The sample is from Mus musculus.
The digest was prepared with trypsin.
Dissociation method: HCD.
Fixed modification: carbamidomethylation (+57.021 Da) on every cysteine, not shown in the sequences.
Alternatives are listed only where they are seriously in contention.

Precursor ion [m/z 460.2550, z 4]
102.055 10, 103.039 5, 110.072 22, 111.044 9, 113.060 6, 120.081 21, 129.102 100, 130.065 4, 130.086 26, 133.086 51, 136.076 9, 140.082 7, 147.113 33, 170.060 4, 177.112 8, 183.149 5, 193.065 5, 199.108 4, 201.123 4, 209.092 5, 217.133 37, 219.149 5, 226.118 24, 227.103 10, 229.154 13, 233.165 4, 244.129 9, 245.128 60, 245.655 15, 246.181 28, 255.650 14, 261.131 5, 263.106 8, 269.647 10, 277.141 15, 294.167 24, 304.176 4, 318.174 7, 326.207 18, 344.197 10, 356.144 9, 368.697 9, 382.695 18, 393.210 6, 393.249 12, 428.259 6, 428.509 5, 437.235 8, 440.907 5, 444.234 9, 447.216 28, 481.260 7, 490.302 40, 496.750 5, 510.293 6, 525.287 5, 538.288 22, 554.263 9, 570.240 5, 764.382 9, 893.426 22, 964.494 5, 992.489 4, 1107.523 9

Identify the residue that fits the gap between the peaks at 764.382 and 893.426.
Peak-to-peak difference 129.044; matches glutamate (E), residue mass 129.043.

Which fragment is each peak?
147.113 y1, 246.181 y2, 393.249 y3, 490.302 y4, 245.655 y4^2, 294.167 b2, 538.288 b4, 269.647 b4^2, 318.174 b5^2, 764.382 b6, 382.695 b6^2, 893.426 b7, 447.216 b7^2, 992.489 b8, 496.750 b8^2, 1107.523 b9, 554.263 b9^2, 129.102 y1-H2O, 130.086 y1-NH3, 229.154 y2-NH3, 277.141 b2-NH3, 261.131 b4-NH3^2, 510.293 a4, 964.494 a8, 199.108 PE-CO internal, 209.092 PE-H2O internal, 217.133 PF-CO internal, 227.103 PE internal, 244.129 DK internal, 245.128 PF internal, 344.197 PFV internal, 356.144 PEE internal, 570.240 PEEVD internal, 102.055 imm E, 110.072 imm H, 120.081 imm F

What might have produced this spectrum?
HRPFPEEVDKIPFVK
Confidence in the match: confident, 99%

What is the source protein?
Ral GTPase-activating protein subunit beta (Ralgapb, Q8BQZ4), residues 1014 to 1028.

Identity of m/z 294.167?
The ion b2 accounts for m/z 294.167: the first 2 residues (HR), charge 1+.

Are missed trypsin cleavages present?
Total missed: 1 (after K10).

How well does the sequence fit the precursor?
Error in ppm: +1.2 (calculated m/z 460.2544).